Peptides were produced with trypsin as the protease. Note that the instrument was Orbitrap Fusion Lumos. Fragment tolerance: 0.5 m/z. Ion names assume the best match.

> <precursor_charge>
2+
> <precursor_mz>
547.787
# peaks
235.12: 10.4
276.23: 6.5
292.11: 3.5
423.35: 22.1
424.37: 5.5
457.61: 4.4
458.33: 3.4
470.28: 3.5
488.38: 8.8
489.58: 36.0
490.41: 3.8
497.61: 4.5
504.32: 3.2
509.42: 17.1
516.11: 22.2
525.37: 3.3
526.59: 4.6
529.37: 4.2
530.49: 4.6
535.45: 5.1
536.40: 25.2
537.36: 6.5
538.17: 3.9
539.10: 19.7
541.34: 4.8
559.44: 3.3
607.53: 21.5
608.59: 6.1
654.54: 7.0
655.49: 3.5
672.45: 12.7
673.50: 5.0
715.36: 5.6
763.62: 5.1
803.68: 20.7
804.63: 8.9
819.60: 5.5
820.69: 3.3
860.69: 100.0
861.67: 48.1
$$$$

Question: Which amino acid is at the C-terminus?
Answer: Arginine (R)

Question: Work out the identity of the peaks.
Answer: 276.23 is y_2; 423.35 is y_3; 536.40 is y_4; 607.53 is y_5; 803.68 is y_7; 860.69 is y_8; 235.12 is b_2; 292.11 is b_3; 488.38 is b_5; 559.44 is b_6; 672.45 is b_7; 819.60 is b_8; 470.28 is b_5-H2O; 541.34 is b_6-H2O; 654.54 is b_7-H2O; 539.10 is prec-H2O^2; 424.37 is y_3 M+1; 537.36 is y_4 M+1; 608.59 is y_5 M+1; 655.49 is b_7-H2O M+1; 673.50 is b_7 M+1; 804.63 is y_7 M+1; 820.69 is b_8 M+1; 861.67 is y_8 M+1

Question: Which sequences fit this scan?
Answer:
1) SM[+15.9949]GPVALFTR	0.99

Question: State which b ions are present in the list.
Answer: b2, b3, b5, b6, b7 and b8.

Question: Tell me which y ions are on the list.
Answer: y2, y3, y4, y5, y7 and y8.